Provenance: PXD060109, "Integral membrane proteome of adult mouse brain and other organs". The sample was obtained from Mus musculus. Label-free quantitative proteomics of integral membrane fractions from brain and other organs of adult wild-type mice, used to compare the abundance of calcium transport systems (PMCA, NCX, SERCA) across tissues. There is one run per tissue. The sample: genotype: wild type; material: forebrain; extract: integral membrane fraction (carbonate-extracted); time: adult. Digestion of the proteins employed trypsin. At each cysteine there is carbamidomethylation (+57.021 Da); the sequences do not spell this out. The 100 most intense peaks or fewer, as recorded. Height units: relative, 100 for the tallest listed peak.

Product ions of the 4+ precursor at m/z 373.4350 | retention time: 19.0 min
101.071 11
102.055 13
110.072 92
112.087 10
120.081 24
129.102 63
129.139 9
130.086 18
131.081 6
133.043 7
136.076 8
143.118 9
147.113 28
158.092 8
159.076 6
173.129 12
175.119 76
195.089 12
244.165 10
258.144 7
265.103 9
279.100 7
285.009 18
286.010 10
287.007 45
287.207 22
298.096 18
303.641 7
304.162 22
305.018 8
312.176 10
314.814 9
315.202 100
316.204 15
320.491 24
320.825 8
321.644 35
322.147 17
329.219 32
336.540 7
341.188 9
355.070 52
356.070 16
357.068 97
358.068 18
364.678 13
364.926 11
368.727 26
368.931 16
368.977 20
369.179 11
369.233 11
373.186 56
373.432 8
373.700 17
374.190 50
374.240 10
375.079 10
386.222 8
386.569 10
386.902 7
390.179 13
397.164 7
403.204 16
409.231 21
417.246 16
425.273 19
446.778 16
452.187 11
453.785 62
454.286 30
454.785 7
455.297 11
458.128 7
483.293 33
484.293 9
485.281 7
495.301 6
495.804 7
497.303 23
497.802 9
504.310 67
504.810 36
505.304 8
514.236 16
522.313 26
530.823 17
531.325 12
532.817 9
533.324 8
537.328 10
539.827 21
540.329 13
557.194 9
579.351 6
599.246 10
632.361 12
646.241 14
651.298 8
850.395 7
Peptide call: [+27.9949]-GSRGQHQAHSLER
P(correct): 0.50
Other possibilities: GS[+27.9949]RGQHQAHSLER, probability 0.15
The fragments leave the site open.
Neutral mass: 1489.711 Da
Fragment annotation (best match): y1 at 175.119, y2 at 304.162, y3 at 417.246, b5 at 514.236, b6 at 651.298, b7++ at 390.179, b8 at 850.395, y1-NH3 at 158.092, precursor-H2O++++ at 368.931, precursor-NH3++++ at 369.179, imm(Q) at 101.071, imm(E) at 102.055, imm(H) at 110.072, imm(R-NH3) at 112.087